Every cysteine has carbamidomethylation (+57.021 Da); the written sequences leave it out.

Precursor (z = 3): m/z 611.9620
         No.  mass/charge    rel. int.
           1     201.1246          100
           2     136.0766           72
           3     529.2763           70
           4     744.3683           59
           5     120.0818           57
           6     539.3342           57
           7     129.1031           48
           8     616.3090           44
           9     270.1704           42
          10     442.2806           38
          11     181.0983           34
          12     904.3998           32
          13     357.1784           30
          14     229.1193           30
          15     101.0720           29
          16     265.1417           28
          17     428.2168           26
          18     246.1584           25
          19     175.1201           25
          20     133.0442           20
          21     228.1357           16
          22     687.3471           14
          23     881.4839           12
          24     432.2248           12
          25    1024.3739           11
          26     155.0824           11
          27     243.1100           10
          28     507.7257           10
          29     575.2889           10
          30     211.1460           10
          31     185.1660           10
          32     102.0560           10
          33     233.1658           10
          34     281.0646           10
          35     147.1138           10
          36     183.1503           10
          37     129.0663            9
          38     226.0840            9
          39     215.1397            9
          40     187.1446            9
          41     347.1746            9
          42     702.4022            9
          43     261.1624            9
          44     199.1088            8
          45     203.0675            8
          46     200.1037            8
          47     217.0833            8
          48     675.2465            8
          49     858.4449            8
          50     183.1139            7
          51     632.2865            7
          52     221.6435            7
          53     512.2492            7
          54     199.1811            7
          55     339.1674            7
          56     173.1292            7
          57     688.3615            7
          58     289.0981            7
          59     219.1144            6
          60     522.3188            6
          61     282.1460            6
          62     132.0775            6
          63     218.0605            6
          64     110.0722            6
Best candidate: DIQAFLNQCGASPGEAR, probability 99%
Elemental formula: C76H120N24O27S
Observed mass: 1832.864 Da
Order not shown by the fragments: D1-I2, L6-Q8, G14-E15
Peak assignments: 201.1246 = a2, 529.2763 = y5, 744.3683 = y8, 120.0818 = immonium F, 616.3090 = y6, 904.3998 = y9, 357.1784 = b3, 229.1193 = b2, 101.0720 = immonium Q, 265.1417 = y5++, 428.2168 = b4, 246.1584 = y2, 175.1201 = y1, 133.0442 = immonium C(cam), 228.1357 = internal LN, 687.3471 = y7, 432.2248 = y4, 155.0824 = internal PG, 243.1100 = internal NQ, 507.7257 = y10-H2O++, 575.2889 = b5, 102.0560 = immonium E, 233.1658 = internal FL-CO, 129.0663 = internal GA, 347.1746 = internal QAF, 261.1624 = internal FL, 200.1037 = internal QA, 512.2492 = y5-NH3, 339.1674 = b3-H2O, 289.0981 = internal QC, 219.1144 = internal AF, 218.0605 = internal CG

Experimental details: Source species: Homo sapiens. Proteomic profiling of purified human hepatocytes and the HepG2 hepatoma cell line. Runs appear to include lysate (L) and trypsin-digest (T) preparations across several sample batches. Proteolytic enzyme: trypsin. Precursor fragmentation: HCD.